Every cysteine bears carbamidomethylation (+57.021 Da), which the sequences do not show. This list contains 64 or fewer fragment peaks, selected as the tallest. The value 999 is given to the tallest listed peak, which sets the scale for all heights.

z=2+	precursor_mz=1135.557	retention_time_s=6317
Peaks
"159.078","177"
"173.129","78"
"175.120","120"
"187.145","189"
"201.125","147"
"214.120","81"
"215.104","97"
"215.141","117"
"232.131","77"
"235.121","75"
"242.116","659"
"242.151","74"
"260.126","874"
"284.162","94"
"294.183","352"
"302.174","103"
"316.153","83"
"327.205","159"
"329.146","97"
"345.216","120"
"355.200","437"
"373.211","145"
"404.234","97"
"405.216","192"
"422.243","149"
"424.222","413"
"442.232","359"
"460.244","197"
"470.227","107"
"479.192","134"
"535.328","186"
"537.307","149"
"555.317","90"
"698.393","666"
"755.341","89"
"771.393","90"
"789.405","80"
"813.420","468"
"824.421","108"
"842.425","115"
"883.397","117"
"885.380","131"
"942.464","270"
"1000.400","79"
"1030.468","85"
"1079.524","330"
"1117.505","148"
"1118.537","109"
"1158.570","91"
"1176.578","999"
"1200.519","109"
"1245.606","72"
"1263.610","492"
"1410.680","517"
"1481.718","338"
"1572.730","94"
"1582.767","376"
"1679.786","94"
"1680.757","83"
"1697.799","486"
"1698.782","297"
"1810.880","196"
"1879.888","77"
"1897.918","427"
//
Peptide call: SATISLDTAFSPHEN[Deamidated]YLQFK
Match probability: 99%
Molecular formula: C103H152N24O34
Share of listed intensity explained: 83%
Backbone bonds with an ion: 17 of 19
Measured neutral mass: 2269.099 Da
Order not fixed by the main ion series: S1-A2, F19-K20
Identified fragments: [(159.078, "b2"), (173.129, "internal-IS-CO"), (187.145, "internal-TI-CO"), (201.125, "internal-IS"), (215.141, "internal-TI"), (232.131, "a3"), (235.121, "internal-PH"), (242.116, "b3-H2O"), (242.151, "internal-LQ"), (260.126, "b3"), (284.162, "internal-TIS-H2O"), (294.183, "y2"), (302.174, "internal-TIS"), (316.153, "internal-SLD"), (345.216, "a4"), (355.200, "b4-H2O"), (373.211, "b4"), (404.234, "y3-H2O"), (405.216, "y3-NH3"), (422.243, "y3"), (442.232, "b5-H2O"), (460.244, "b5"), (479.192, "internal-PHEN[Deamidated]"), (535.328, "y4"), (555.317, "b6-H2O"), (698.393, "y5"), (755.341, "internal-PHEN[Deamidated]YL"), (771.393, "b8-H2O"), (789.405, "b8"), (813.420, "y6"), (842.425, "b9-H2O"), (942.464, "y7"), (1079.524, "y8"), (1158.570, "y9-H2O"), (1176.578, "y9"), (1245.606, "y10-H2O"), (1263.610, "y10"), (1410.680, "y11"), (1481.718, "y12"), (1572.730, "b15"), (1582.767, "y13"), (1679.786, "y14-H2O"), (1680.757, "y14-NH3"), (1697.799, "y14"), (1810.880, "y15"), (1879.888, "y16-H2O"), (1897.918, "y16")]

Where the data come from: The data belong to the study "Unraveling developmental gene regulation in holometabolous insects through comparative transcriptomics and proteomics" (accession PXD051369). The sample was taken from Bombyx mori. The sample: material: whole animal; time: egg, freshly laid (white); stage: egg. Digest: trypsin. Precursors were fragmented using HCD; instrument: Orbitrap Exploris 480.